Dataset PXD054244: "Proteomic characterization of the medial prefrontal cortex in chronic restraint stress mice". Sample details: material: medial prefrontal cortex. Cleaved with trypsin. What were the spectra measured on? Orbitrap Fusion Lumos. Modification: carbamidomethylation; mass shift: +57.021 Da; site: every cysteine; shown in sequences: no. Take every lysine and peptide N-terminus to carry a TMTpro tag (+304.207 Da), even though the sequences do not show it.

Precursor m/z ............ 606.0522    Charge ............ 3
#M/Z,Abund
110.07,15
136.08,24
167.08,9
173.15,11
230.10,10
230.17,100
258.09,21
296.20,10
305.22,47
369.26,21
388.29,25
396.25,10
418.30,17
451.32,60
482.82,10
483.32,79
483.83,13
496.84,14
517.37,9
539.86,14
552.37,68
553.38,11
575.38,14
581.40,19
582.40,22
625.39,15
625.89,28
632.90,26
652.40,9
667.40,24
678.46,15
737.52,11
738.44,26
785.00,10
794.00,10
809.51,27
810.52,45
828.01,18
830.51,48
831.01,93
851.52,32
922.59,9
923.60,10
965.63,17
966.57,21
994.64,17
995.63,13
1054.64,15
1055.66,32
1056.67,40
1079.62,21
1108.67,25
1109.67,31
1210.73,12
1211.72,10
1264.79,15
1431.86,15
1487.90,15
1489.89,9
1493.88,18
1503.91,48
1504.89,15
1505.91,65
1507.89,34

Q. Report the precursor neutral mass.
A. The value is 1815.135 Da, the product of (m/z − 1.00728) and 3.

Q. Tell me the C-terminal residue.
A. Lysine (K)

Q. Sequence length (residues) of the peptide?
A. Residue count: 8.

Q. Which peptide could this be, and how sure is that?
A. KLDLADTK (near certain)

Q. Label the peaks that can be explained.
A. 451.32 is y1 | 552.37 is y2 | 667.40 is y3 | 738.44 is y4 | 851.52 is y5 | 1079.62 is y7 | 737.52 is b1 | 369.26 is b1++ | 965.63 is b3 | 483.32 is b3++ | 539.86 is b4++ | 575.38 is b5++ | 1264.79 is b6 | 632.90 is b6++ | 305.22 is cleaved tag